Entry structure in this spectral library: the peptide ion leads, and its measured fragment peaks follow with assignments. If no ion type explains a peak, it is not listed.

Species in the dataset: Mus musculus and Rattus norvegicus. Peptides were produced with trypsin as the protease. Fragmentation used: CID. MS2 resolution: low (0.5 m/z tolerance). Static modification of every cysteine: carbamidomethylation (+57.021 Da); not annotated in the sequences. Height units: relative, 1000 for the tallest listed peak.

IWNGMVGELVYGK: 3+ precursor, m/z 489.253
(187.04, 210) [y2-NH3]
(204.05, 210) [y2]
(300.15, 105) [b2]
(351.16, 150) [b6++]
(367.17, 787) [y3]
(383.24, 455) [y7++]
(432.79, 440) [y8++]
(444.10, 187) [b8++]
(454.26, 200) [b4-NH3]
(466.22, 784) [y4]
(500.82, 152) [b9++]
(550.30, 400) [b10++]
(579.32, 1000) [y5]
(585.23, 302) [b5-NH3]
(602.24, 979) [b5]
(631.84, 164) [b11++]
(684.33, 224) [b6-NH3]
(701.34, 436) [b6]
(708.37, 276) [y6]
(765.41, 807) [y7]
(887.42, 354) [b8]
(1000.46, 159) [b9]
Confidence: very high, 99%